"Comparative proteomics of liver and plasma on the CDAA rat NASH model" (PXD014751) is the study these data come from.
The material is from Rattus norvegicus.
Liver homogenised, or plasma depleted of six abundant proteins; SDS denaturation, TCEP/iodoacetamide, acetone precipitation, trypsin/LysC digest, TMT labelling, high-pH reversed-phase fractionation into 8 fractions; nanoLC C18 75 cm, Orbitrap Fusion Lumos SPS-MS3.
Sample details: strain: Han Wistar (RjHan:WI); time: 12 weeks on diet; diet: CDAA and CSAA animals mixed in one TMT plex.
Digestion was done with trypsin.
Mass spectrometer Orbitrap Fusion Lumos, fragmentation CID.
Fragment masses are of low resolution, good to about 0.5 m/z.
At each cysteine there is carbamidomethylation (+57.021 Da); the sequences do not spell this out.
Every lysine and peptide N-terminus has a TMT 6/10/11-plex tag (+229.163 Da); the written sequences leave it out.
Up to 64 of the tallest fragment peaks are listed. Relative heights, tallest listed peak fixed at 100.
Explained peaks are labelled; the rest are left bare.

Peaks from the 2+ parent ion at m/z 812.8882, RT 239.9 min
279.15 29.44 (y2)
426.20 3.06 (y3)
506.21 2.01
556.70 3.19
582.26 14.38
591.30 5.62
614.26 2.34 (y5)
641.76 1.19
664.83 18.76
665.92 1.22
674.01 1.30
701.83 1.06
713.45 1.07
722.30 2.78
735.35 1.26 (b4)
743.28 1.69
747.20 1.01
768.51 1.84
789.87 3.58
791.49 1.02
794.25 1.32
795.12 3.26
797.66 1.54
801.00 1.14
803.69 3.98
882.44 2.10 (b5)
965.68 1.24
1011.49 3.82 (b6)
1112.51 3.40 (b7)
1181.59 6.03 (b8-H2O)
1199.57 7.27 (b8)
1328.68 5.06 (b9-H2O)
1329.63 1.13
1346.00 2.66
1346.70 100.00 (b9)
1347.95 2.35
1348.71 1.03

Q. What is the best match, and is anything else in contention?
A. YDNLFETSFPY
Confidence: firm, 99%
Also possible: none

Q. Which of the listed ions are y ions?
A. y2, y3 and y5.

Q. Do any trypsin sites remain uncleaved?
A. No, none.